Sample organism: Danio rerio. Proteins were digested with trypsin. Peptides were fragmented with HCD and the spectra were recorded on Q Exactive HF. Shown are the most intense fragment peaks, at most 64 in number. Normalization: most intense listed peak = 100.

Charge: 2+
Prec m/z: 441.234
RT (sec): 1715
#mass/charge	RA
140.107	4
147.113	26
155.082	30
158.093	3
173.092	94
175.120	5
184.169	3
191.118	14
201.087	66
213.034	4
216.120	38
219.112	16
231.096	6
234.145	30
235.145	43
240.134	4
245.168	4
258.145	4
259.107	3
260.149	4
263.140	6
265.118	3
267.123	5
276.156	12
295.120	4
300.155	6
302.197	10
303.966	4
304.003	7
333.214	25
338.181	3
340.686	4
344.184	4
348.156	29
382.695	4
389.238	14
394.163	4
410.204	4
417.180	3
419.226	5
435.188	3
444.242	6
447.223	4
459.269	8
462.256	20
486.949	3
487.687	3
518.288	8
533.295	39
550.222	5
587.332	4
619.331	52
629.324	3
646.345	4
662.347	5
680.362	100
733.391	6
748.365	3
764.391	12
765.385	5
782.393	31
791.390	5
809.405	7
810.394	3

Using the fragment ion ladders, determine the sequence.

The neutral mass is 880.453 Da for the 2+ precursor at m/z 441.234.

y series (read from the C-terminus; start 19.018, water plus a proton):
y1 147.113: +128.095 = K
y2 276.156: +129.043 = E
y3 389.238: +113.082 = L/I
y4 518.288: +129.050 = E
y5 619.331: +101.043 = T
y6 782.393: +163.062 = Y
Going from the last y ion to the whole peptide (MH+): 99.07 = V

The assignment is VYTELEK, and calculation gives its mass as 880.454 Da. The ladders do not distinguish L from I.

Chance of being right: 0.99
Explained peaks:
147.113  y1
235.145  a2
258.145  y2-H2O
263.140  b2
276.156  y2
344.184  internal TEL
382.695  y6-H2O++
389.238  y3
394.163  internal YTE
518.288  y4
619.331  y5
764.391  y6-H2O
782.393  y6